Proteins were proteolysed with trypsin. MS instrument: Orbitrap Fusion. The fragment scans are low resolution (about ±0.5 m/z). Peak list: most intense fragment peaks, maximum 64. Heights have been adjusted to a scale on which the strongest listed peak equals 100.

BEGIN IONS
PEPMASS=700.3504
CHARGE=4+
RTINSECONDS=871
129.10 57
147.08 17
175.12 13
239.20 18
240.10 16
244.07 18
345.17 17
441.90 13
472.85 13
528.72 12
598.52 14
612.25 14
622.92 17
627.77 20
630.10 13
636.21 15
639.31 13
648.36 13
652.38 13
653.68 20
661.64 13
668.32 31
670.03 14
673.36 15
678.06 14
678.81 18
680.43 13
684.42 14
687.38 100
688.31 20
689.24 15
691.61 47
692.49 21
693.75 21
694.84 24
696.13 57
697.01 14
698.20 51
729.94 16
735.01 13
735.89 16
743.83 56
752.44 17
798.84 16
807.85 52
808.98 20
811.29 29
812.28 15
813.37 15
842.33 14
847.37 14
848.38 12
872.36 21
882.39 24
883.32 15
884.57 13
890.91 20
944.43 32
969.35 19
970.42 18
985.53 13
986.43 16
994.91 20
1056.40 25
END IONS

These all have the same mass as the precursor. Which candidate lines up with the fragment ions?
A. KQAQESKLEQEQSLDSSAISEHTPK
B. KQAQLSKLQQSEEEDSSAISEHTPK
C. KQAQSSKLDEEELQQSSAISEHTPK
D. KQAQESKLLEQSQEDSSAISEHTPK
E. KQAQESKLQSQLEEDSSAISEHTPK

Answer: C (KQAQSSKLDEEELQQSSAISEHTPK). b and y ions matched to peaks: 18 for A, 19 for B, 26 for C, 18 for D and 18 for E.

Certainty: secure
Labelled peaks: b2 2+ = 129.10, y1 = 147.08, y2 = 244.07, y3 = 345.17, y10 2+ = 528.72, b11 2+ = 622.92, b12 2+ = 687.38, y6 = 698.20, b13 2+ = 743.83, b14-H2O 2+ = 798.84, b14 2+ = 807.85, y7 = 811.29, y7 isotope = 812.28, y15 2+ = 842.33, b15 2+ = 872.36, y8 = 882.39, y8 isotope = 883.32, y9 = 969.35, b18-H2O 2+ = 985.53, b9 = 986.43, b18 2+ = 994.91, y10 = 1056.40